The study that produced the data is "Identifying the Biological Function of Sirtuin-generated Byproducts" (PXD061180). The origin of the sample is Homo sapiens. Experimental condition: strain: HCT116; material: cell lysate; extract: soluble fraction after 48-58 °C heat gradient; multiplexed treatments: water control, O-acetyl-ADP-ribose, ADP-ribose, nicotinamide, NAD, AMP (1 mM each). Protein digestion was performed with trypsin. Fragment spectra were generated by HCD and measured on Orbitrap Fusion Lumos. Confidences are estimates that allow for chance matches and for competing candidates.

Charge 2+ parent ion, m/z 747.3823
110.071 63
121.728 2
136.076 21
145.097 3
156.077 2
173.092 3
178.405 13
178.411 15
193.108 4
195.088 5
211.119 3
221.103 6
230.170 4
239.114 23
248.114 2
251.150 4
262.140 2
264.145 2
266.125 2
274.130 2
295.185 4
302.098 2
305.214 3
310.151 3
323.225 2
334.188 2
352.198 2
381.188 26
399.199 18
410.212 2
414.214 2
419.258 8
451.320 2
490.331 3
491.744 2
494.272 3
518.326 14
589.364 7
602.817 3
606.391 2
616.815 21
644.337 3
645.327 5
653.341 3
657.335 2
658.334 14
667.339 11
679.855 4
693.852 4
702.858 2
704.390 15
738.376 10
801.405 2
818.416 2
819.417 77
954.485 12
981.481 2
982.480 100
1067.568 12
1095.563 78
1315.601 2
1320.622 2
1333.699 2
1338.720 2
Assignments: 262.140 -> y_3 +TAA | 399.199 -> y_4 +H | 419.258 -> b_1 +[TMTpro]-N | 518.326 -> b_2 +V | 589.364 -> b_3 +A | 704.390 -> b_4 +D | 819.417 -> b_5 +D | 982.480 -> b_6 +Y | 1095.563 -> b_7 +I | 616.815 -> b_8^2 +H | 667.339 -> b_9^2 +T | 702.858 -> b_10^2 +A | 381.188 -> y_4-H2O | 494.272 -> y_5-H2O | 657.335 -> y_6-H2O | 801.405 -> b_5-H2O | 658.334 -> b_9-H2O^2 | 693.852 -> b_10-H2O^2 | 490.331 -> a_2 | 954.485 -> a_6 | 1067.568 -> a_7 | 738.376 -> parent-H2O^2 | 145.097 -> internal TA-CO | 173.092 -> internal TA | 211.119 -> internal HT-CO | 221.103 -> internal HT-H2O | 239.114 -> internal HT | 251.150 -> internal IH | 302.098 -> internal ADD | 310.151 -> internal HTA | 334.188 -> internal IHT-H2O | 352.198 -> internal IHT | 414.214 -> internal YIH | 110.071 -> imm H | 136.076 -> imm Y | 305.214 -> intact tag
Assignment: [TMTpro]-NVADDYIHTAA
Confidence: firm, 99%
Calculated monoisotopic mass: 1492.7483 Da
Explained intensity: 86%
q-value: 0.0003
From protein: Sorting nexin-5 (SNX5, Q9Y5X3)
Location: 239-249
Precursor neutral mass: 1492.750 Da
Termini: one end was not made by the enzyme
Order not fixed by the main ion series: none